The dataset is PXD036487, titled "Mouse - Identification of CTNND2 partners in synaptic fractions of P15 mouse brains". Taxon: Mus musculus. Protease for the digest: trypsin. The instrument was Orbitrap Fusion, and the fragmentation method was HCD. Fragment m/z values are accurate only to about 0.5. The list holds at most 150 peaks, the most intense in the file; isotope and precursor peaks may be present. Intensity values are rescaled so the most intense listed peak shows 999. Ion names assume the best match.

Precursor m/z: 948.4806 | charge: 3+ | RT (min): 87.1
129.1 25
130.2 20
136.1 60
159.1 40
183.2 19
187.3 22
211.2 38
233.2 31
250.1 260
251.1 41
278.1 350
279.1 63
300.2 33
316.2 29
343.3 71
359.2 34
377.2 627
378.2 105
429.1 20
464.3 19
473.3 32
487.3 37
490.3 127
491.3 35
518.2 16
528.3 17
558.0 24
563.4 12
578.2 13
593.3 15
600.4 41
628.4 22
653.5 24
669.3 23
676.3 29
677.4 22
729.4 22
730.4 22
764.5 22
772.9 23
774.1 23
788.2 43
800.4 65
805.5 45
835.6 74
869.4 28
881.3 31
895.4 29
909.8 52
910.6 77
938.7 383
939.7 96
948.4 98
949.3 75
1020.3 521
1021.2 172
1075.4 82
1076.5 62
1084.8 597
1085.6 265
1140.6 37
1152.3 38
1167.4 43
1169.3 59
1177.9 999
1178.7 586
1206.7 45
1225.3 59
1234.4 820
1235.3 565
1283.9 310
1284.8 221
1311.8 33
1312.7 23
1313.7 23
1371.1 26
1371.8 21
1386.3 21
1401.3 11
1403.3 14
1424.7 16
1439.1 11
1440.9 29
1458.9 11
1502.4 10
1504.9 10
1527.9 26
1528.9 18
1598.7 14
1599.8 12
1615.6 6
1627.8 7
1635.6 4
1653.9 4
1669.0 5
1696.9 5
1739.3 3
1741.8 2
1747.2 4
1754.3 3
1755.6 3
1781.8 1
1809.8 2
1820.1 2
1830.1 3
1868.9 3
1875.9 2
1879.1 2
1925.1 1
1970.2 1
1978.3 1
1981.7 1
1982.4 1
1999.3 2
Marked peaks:
m/z 1177.9: y22(2+)
m/z 1234.4: y23(2+)
m/z 377.2: b3
m/z 1084.8: y21(2+)
m/z 1020.3: y20(2+)
m/z 938.7: y19(2+)
m/z 278.1: b2
m/z 1283.9: y24(2+)
m/z 250.1: a2
m/z 490.3: b4
m/z 378.2: b3 13C
m/z 1075.4: y21-H2O(2+)
m/z 343.3: y3
m/z 800.4: y8
m/z 136.1: imm(Y)
m/z 1225.3: y23-H2O(2+)
m/z 805.5: b6
m/z 600.4: y6
m/z 159.1: imm(W)
m/z 487.3: y5
m/z 491.3: b4 13C
m/z 359.2: b3-H2O
m/z 1311.8: y13
m/z 473.3: b4-NH3
m/z 676.3: b5
m/z 1440.9: y14
m/z 1527.9: y15
m/z 129.1: y1-H2O
m/z 1312.7: y13 13C
m/z 764.5: y15(2+)
m/z 729.4: y7
m/z 1528.9: y15 13C
Peptide: NYVLWEYGGYASEGVKQVAELGSPVK
Est. probability: 99%
Close rivals: none
Mods: none
Theoretical neutral mass: 2842.4178 Da
Precursor mass error: +0.8 ppm
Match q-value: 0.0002
Precursor neutral mass: 2842.420 Da